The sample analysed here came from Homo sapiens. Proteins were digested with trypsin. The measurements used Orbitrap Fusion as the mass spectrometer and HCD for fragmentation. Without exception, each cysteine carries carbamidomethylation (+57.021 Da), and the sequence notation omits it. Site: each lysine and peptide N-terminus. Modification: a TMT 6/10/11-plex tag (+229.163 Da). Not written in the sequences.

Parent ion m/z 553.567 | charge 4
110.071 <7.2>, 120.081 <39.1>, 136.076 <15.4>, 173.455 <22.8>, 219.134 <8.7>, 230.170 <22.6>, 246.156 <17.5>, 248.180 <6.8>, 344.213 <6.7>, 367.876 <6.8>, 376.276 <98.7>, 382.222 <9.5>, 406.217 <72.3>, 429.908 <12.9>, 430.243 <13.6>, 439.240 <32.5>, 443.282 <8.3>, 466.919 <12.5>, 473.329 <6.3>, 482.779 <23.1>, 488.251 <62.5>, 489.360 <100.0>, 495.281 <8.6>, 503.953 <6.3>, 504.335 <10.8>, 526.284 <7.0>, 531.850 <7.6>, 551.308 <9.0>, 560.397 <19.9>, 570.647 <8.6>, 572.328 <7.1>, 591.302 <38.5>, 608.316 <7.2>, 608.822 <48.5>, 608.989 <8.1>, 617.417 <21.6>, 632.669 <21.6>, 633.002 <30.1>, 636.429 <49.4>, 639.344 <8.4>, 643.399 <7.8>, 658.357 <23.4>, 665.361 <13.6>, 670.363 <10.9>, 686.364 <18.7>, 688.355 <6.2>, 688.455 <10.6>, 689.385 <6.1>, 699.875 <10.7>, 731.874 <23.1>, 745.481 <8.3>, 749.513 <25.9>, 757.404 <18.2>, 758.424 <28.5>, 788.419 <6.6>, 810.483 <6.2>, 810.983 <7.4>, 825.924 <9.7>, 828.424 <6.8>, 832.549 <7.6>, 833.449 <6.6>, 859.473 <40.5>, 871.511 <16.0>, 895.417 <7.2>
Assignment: FDKDHDVM[Oxidation]LFLK
Match confidence: 99%
Also possible: none in contention
Mods: oxidation on M8
Monoisotopic mass: 2210.2378 Da
Bond coverage: 8 of 11
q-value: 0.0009
Protein match: Ubiquitin carboxyl-terminal hydrolase 7 (USP7, Q93009)
Neutral mass: 2210.239 Da
Order taken from the database: F1-D4
Labelled peaks:
imm H 110.071
imm F 120.081
whole tag 230.170
b5+++ 367.876
y1 376.276
b6+++ 406.217
b7+++ 439.240
b4++ 482.779
b8+++ 488.251
y2 489.360
b5++ 551.308
b6++ 608.822
y3 636.429
b7++ 658.357
b8++ 731.874
y4 749.513
b9++ 788.419
y5-CH4SO 832.549